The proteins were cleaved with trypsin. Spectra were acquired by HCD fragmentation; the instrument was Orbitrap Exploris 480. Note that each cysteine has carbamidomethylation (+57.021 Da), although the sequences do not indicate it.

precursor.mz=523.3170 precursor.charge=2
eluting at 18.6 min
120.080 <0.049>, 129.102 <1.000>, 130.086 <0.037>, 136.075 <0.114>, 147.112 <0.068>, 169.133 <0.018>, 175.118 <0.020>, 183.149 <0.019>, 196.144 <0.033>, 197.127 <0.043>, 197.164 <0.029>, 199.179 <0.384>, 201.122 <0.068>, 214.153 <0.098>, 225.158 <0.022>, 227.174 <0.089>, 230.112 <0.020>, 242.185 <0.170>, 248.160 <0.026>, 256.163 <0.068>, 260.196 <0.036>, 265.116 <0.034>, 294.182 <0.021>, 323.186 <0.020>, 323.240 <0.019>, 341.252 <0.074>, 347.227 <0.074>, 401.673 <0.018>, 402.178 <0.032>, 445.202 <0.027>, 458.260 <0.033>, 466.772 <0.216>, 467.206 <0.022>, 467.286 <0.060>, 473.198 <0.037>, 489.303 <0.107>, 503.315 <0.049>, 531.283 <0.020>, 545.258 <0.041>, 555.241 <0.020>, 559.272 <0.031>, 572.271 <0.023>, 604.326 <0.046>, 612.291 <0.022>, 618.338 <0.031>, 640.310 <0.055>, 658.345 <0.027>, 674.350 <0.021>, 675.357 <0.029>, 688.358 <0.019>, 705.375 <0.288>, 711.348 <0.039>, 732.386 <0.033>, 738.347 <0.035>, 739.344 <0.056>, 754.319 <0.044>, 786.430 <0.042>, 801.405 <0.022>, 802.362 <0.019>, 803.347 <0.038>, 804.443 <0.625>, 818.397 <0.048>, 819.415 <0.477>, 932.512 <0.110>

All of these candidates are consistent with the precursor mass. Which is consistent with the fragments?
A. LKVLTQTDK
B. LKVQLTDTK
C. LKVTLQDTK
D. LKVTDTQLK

LKVTDTQLK, listed as D. b and y ions that find a matching peak: 6 for A, 7 for B, 8 for C and 10 for D.

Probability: 99%
Explained peaks: 129.102 y1-18 | 130.086 y1-17 | 147.112 y1 | 225.158 b2-17 | 242.185 b2 | 260.196 y2 | 323.240 b3-18 | 341.252 b3 | 458.260 y8-17^2 | 466.772 y8^2 | 489.303 y4 | 604.326 y5 | 705.375 y6 | 786.430 b7 | 804.443 y7